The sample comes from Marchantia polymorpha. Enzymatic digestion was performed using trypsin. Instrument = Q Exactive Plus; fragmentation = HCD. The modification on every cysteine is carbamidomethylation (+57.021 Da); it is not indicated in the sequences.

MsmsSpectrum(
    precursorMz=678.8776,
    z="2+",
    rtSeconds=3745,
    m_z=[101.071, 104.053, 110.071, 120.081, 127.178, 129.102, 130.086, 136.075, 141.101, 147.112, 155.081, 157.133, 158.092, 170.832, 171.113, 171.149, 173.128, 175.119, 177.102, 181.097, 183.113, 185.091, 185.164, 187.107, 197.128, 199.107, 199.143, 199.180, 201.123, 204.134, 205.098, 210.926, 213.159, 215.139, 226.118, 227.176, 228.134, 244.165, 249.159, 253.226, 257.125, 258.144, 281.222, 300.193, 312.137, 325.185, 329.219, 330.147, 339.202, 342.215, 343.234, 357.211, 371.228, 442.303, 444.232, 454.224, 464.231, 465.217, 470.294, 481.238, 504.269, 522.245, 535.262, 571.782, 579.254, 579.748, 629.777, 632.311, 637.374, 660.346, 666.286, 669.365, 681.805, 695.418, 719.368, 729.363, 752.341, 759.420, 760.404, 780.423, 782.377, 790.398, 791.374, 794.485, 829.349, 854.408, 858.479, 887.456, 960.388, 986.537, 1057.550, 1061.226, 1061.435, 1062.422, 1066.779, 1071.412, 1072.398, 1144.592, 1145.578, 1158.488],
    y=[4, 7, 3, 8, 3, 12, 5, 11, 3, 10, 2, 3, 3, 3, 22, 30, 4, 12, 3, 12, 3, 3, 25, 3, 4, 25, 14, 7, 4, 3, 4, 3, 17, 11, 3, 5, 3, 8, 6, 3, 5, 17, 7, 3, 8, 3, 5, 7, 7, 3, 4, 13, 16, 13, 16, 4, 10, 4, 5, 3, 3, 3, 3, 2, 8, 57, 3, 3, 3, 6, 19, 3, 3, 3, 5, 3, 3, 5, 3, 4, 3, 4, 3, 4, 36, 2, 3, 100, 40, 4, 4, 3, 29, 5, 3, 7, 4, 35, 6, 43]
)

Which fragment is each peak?
158.092  y1-NH3
175.119  y1
185.164  a2
213.159  b2
258.144  internal SGL
300.193  b3
329.219  a4
339.202  b4-H2O
357.211  b4
442.303  a5
444.232  y8 2+
470.294  b5
504.269  y4
719.368  y6
790.398  y7
887.456  y8
1057.550  y10
1144.592  y11

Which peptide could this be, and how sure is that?
LVSGLPATNSIER (confidence 0.99)
Likely co-fragmented peptide: QGALQVVAAPM[Oxidation]VR (2+), giving b3 257.125, y6 660.346, y7 759.420, y8 858.479, y9 986.537